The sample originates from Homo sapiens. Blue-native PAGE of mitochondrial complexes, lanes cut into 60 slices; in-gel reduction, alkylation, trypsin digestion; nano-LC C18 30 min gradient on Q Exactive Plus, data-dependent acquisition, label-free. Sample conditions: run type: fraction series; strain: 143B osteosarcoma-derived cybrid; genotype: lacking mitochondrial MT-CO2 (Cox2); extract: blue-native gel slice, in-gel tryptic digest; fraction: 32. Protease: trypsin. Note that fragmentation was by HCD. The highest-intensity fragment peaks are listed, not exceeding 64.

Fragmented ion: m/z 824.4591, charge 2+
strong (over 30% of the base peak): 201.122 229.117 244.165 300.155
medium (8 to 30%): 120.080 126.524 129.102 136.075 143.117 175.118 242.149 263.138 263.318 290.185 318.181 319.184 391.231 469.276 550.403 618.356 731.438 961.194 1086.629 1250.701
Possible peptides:
1. DLAVYNQLLNIFPK, very high, 99%
Chemical formula: C78H122N18O21
Calculated mass: 1646.9032 Da
Share of listed intensity explained: 77%
Backbone bonds with an ion: 7 of 13
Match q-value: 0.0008
Protein: Evolutionarily conserved signaling intermediate in Toll pathway, mitochondrial (ECSIT, Q9BQ95)
Protein's organism: Homo sapiens
Order not shown by the fragments: D1-L2, V4-Y5, N6-L8, N10-I11, P13-K14
Peak identities:
y2: 244.17
y3: 391.23
y5: 618.36
y6: 731.44
y9: 1086.63
b2: 229.12
b3: 300.16
y1-H2O: 129.10
a2: 201.12
int. QL: 242.15
int. VY: 263.14
int. NQLL: 469.28
immonium F: 120.08
immonium Y: 136.08